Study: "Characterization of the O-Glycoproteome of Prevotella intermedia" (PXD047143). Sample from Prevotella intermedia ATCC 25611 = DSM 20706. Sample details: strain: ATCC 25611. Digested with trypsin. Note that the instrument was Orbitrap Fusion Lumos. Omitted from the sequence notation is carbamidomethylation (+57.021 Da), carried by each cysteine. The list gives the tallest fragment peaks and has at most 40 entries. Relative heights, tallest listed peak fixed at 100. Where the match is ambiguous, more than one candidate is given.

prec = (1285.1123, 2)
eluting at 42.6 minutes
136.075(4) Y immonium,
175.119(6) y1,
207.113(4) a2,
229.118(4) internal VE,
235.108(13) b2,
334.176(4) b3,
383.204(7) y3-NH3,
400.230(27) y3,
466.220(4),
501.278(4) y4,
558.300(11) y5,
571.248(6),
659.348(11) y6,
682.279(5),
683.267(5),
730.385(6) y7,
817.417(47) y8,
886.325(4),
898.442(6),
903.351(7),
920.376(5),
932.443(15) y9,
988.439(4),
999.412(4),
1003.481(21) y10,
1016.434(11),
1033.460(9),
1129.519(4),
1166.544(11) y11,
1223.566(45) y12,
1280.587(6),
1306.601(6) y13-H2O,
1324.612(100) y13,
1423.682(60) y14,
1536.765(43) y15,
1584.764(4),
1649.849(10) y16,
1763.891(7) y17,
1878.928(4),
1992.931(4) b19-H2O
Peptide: YAVENNNNLLVTGYADSATGTPQR picked at isotope +1
Est. probability: 0.90
Mods: none
Explained intensity: 84%
Order not shown by the fragments: Y1-A2, E4-N7, P22-Q23